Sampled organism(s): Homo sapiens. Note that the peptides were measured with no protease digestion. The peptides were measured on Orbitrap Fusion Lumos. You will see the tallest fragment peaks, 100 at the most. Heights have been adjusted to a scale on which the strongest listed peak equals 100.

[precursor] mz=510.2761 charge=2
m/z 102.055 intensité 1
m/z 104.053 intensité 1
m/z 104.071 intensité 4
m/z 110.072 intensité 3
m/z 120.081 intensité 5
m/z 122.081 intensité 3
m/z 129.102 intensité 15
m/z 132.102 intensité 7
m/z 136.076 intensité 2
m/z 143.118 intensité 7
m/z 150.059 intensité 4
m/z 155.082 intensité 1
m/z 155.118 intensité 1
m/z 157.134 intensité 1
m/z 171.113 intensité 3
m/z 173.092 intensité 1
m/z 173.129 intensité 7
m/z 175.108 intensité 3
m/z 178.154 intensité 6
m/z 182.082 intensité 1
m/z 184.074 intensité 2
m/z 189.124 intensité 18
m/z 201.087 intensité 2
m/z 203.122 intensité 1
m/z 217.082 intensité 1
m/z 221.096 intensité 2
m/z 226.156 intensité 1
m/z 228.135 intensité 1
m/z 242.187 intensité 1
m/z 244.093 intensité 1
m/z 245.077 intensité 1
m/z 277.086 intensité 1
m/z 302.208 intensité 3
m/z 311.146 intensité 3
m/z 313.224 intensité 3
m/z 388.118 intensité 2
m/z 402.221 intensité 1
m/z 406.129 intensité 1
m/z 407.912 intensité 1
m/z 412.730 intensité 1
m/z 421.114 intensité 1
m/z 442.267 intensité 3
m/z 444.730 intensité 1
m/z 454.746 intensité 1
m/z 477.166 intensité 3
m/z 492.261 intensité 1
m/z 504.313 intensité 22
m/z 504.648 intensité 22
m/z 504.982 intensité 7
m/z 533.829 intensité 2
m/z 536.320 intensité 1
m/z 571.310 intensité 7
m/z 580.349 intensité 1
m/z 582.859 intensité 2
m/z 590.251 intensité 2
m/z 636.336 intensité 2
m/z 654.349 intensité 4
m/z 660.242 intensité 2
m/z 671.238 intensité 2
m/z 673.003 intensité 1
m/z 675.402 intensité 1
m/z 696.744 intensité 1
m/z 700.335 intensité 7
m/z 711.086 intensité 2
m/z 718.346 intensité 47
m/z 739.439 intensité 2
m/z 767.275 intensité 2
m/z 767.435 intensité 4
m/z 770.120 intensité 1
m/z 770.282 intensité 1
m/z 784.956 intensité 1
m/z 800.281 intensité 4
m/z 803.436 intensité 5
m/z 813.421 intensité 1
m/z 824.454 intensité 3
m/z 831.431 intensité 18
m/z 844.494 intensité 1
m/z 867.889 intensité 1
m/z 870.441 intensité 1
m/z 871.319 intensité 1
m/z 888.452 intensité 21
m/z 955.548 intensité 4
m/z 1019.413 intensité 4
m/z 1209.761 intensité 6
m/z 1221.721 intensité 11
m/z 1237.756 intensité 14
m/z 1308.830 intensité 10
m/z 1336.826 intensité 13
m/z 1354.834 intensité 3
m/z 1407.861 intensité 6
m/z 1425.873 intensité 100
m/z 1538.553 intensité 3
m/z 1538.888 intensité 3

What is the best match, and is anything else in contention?
KLAEEM[Oxidation]LGL
Probability: 99%

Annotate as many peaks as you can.
132.102 y1 +L | 189.124 y2 +G | 302.208 y3 +L | 242.187 b2 +KL | 313.224 b3 +A | 442.267 b4 +E | 571.310 b5 +E | 718.346 b6 +M[Oxidation] | 831.431 b7 +L | 888.452 b8 +G | 444.730 b8^2 | 171.113 y2-18 | 654.349 b6-64 | 700.335 b6-18 | 767.435 b7-64 | 813.421 b7-18 | 824.454 b8-64 | 870.441 b8-18 | 803.436 a7 | 388.118 EEM[Oxidation]-18 internal | 406.129 EEM[Oxidation] internal | 477.166 AEEM[Oxidation] internal | 102.055 E immonium | 104.053 M immonium

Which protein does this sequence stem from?
Vesicle transport protein USE1 (USE1, Q9NZ43), residues 171 to 179.

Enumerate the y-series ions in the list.
y1, y2 and y3.

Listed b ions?
b2, b3, b4, b5, b6, b7 and b8.

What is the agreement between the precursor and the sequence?
The calculated value is m/z 510.2757, and the resulting error is +0.7 ppm.